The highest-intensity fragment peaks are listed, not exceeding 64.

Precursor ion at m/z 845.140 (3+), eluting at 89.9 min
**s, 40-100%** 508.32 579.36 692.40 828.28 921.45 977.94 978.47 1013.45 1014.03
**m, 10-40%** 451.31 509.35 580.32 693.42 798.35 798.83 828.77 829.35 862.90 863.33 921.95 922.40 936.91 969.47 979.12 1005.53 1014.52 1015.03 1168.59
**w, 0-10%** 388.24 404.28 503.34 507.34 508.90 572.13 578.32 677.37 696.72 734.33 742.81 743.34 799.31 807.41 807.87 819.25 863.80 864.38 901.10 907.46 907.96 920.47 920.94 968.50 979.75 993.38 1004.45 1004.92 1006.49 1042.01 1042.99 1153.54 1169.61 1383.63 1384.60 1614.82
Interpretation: [TMTpro]-VVSQSSIYSQTEN[Deamidated]LIAGK[TMTpro], weak; alternatively [TMTpro]-VVSQSSIYSQ[Deamidated]TENLIAGK[TMTpro], very weak; alternatively [TMTpro]-VVSQ[Deamidated]SSIYSQTENLIAGK[TMTpro], very weak
The site of the modification is ambiguous.
Fragment annotation under the best match: y1 = 451.31; y2 = 508.32; y3 = 579.36; y4 = 692.40; y6 = 920.47; b1 = 404.28; b2 = 503.34; b7 = 1005.53; b8 = 1168.59; b10 = 1383.63; b11²⁺ = 743.34; b12²⁺ = 807.41; b14²⁺ = 921.45; b15²⁺ = 978.47; b16²⁺ = 1014.03; b17²⁺ = 1042.01; b12-H2O²⁺ = 798.35; b16-H2O²⁺ = 1004.45; b15-H2O²⁺ or b15-NH3²⁺ = 969.47; y3 isotope = 580.32; y4 isotope = 693.42; b7 isotope = 1006.49; b8 isotope = 1169.61; b10 isotope = 1384.60

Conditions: The sample under study is from Macaca mulatta. Cleavage enzyme: trypsin. The instrument was Orbitrap Fusion. Expect fragment mass errors of up to 0.5 m/z.